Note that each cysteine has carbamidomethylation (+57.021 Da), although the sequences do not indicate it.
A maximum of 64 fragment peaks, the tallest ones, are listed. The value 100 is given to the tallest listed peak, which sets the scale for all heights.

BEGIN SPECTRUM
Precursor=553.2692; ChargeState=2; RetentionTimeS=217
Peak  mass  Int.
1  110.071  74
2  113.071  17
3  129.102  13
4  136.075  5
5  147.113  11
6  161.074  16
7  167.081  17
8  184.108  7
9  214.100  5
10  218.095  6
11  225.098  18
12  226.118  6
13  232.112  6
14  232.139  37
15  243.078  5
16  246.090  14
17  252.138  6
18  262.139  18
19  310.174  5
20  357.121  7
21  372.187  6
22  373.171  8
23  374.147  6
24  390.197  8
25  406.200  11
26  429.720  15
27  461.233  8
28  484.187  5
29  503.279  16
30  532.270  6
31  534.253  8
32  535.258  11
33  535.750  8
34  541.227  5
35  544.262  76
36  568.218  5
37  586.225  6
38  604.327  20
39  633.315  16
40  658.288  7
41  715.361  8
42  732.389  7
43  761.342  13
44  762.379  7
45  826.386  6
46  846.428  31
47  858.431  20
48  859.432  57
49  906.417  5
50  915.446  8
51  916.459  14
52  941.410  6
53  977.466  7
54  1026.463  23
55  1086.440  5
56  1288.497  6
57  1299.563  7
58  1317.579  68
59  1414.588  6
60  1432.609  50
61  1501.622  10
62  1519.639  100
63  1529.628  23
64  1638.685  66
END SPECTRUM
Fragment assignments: 147.11 is y1, 262.14 is y2, 390.20 is y3, 503.28 is y4, 604.33 is y5, 732.39 is y6, 846.43 is y7, 977.47 is y8, 374.15 is b3, 129.10 is y1-H2O, 372.19 is y3-H2O, 373.17 is y3-NH3, 715.36 is y6-NH3, 243.08 is b2-NH3, 357.12 is b3-NH3, 586.23 is b5-NH3, 826.39 is b7-H2O, 941.41 is b8-H2O, 232.11 is a2, 544.26 is precursor-H2O 2+
Likeliest peptide: QMNQTLQDK
Certainty: high
Close rivals: none in contention
Monoisotopic mass: 1104.5234 Da; Precursor mass error: +0.4 ppm; Explained intensity: 25%; Backbone bonds with an ion: 8 of 8; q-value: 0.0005

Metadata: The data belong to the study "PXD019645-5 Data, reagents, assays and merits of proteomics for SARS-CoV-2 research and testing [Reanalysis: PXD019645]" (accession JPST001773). Protease for the digest: trypsin. The instrument used was Orbitrap Fusion Lumos.